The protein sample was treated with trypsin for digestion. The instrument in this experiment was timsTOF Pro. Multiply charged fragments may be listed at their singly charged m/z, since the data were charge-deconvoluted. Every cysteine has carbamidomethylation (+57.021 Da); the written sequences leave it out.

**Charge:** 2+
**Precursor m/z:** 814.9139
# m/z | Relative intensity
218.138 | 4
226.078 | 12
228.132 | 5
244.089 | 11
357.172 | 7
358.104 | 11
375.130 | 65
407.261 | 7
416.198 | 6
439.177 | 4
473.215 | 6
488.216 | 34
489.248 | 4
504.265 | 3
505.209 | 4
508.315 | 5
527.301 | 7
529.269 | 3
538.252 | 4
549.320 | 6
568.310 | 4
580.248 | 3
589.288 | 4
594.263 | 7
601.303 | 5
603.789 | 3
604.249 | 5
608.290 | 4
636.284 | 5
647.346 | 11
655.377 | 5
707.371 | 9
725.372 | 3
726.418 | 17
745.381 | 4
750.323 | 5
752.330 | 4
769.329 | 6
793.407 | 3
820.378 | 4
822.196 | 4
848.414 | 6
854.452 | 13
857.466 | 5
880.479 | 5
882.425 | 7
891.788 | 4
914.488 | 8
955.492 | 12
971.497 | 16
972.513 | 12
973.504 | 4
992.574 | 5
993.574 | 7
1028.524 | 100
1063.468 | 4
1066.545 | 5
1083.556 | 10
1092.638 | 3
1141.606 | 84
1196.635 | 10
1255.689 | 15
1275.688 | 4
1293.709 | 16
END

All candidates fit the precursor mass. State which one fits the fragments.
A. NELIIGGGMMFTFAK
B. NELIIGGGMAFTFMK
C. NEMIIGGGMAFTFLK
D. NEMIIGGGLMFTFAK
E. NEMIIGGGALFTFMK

Result: C, NEMIIGGGMAFTFLK. How many b and y ions match? 2 for A, 2 for B, 13 for C, 9 for D and 9 for E.

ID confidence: high, 99%
Matched peaks:
226.078  b(2)-H2O
228.132  internal-IGG
244.089  b(2)
358.104  b(3)-NH3
375.130  b(3)
407.261  y(3)
488.216  b(4)
508.315  y(4)
601.303  b(5)
655.377  y(5)
726.418  y(6)
857.466  y(7)
914.488  y(8)
971.497  y(9)
1028.524  y(10)
1141.606  y(11)